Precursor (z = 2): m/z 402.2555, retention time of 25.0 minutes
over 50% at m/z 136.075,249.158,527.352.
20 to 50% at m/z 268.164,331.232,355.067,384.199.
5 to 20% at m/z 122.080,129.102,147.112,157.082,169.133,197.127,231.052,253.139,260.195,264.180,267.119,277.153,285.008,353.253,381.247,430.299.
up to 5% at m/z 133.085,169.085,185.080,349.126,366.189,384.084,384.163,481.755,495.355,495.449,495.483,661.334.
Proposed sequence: YLPVALK
Conf.: confident
PTMs: none
Elemental formula: C40H66N8O9
Species: Spironucleus salmonicida
Neutral mass: 802.496 Da
Order taken from the database: Y1-L2
Peak annotations: 129.102 [y1-H2O], 136.075 [imm. Y], 147.112 [y1], 169.133 [int PV-CO], 197.127 [int PV], 249.158 [a2], 260.195 [y2], 264.180 [y5^2], 268.164 [int PVA], 277.153 [b2], 331.232 [y3], 381.247 [int LPVA], 430.299 [y4], 527.352 [y5]

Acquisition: The sample comes from Spironucleus salmonicida. Proteins were proteolysed with trypsin. The spectra were recorded on Orbitrap Fusion Lumos.